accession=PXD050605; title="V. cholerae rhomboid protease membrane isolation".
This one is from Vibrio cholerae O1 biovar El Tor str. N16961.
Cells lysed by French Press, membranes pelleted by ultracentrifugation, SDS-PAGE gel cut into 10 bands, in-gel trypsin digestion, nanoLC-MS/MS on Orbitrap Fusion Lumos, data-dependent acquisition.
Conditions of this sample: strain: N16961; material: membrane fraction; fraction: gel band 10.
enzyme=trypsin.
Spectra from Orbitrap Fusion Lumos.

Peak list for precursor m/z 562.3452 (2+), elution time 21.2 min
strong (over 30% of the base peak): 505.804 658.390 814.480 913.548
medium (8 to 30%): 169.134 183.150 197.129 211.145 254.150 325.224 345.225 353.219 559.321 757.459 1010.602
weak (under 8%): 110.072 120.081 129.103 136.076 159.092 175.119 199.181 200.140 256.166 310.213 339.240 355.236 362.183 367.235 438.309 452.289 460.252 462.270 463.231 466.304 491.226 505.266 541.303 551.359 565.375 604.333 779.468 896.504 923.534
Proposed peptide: LPVGVVVDAVR, confident, 99%
Elemental formula: C51H90N14O14
Monoisotopic mass: 1122.6761 Da
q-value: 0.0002
Protein match: Chemotaxis protein CheW (VC_1402, Q9KS58)
Observed mass: 1122.676 Da
Peak annotations: 814.480 -> y8, 913.548 -> y9, 658.390 -> y6, 505.804 -> y10++, 211.145 -> b2, 169.134 -> int PV-CO, 559.321 -> y5, 183.150 -> a2, 197.129 -> int PV, 345.225 -> y3, 757.459 -> y7, 1010.602 -> y10, 353.219 -> int PVGV, 254.150 -> int PVG, 367.235 -> b4, 175.119 -> y1, 460.252 -> y4, 438.309 -> a5, 310.213 -> b3, 466.304 -> b5, 452.289 -> int PVGVV, 256.166 -> int VGV, 565.375 -> b6, 339.240 -> a4, 779.468 -> b8, 551.359 -> int PVGVVV, 355.236 -> int VGVV